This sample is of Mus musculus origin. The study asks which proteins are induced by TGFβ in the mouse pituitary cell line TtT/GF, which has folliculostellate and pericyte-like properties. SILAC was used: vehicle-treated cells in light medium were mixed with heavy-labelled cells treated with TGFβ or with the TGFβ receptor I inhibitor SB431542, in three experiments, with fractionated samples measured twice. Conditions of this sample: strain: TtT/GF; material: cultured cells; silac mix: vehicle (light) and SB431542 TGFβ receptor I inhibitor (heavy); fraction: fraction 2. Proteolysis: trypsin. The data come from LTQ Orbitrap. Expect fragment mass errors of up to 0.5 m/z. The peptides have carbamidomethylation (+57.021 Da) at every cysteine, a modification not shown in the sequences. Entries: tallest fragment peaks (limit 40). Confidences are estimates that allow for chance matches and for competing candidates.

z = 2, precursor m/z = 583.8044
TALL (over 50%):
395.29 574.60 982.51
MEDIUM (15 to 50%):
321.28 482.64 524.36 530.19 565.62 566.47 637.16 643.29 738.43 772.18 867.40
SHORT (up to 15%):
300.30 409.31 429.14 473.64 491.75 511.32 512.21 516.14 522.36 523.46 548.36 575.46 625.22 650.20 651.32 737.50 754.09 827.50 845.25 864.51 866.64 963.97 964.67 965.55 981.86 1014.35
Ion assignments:
y(3) +NQK[Label:13C(6)] 395.29
y(4) +E 524.36
y(5) +L 637.16
y(6) +T 738.43
y(7) +E 867.40
y(8) +D 982.51
y(8)²⁺ 491.75
y(9)²⁺ +L 548.36
b(3) +ALD 300.30
b(4) +E 429.14
b(5) +T 530.19
b(6) +L 643.29
b(7) +E 772.18
b(9) +NQ 1014.35
b(5)-H2O 512.21
b(6)-H2O 625.22
p-H2O²⁺ 574.60
Candidate: ALDETLENQK[Label:13C(6)]
Confidence in the match: very strong, 99%
Modified residues: a heavy SILAC label on K10; Molecular formula: C42[13C]6H81N13O20; Precursor error: +1.7 ppm; Intensity explained: 66%; From protein: Utrophin (Utrn, E9Q6R7)